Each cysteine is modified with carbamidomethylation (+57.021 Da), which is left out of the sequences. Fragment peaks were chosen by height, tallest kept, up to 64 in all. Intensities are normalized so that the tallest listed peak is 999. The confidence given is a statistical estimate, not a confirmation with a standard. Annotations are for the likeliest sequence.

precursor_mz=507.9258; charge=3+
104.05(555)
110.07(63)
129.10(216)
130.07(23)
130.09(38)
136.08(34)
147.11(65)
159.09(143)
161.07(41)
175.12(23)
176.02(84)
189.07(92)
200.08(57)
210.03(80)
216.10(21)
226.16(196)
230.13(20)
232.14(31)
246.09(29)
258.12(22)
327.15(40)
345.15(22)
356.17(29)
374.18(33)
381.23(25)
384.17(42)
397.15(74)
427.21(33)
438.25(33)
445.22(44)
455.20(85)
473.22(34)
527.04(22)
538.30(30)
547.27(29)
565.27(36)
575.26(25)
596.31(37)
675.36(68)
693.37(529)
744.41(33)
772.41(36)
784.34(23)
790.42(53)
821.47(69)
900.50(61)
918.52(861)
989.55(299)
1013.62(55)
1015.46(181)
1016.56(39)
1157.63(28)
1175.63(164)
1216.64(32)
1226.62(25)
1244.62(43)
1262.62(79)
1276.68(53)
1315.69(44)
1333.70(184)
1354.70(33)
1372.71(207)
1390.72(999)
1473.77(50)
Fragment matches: y(1)+ +K 147.11, y(3)+ +PH 381.23, y(4)+ +G 438.25, y(6)+ +SA 596.31, y(7)+ +P 693.37, y(8)+ +K 821.47, y(9)+ +P 918.52, y(10)+ +A 989.55, y(11)+ +W 1175.63, y(12)+ +T 1276.68, y(13)+ +G 1333.70, y(14)+ +G 1390.72, b(2)+ +MG 189.07, b(3)+ +G 246.09, y(1)-H2O+ 129.10, y(1)-NH3+ 130.09, y(7)-H2O+ 675.36, y(9)-H2O+ 900.50, y(11)-H2O+ 1157.63, y(13)-H2O+ 1315.69, y(14)-H2O+ 1372.71, a(2)+ 161.07, internal-GGT 216.10, internal-PK 226.16, internal-WA-CO 230.13, internal-WA 258.12, internal-GTW-H2O 327.15, internal-GTW 345.15, internal-PKPSAG 538.30, internal-PSAGPH 547.27, imm. M 104.05, imm. H 110.07, imm. W 159.09
Best match: MGGTWAPKPSAGPHK (near certain, 99%)
Precursor mass error: -0.2 ppm | Neutral mass: 1520.756 Da

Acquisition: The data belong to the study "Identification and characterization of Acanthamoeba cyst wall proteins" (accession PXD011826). Source species: Acanthamoeba castellanii str. Neff. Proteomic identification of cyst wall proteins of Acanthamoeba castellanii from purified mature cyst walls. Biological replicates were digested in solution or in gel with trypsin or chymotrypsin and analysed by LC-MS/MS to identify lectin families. Sample details: strain: Neff; material: purified mature cyst walls. Proteins were subjected to digestion with trypsin.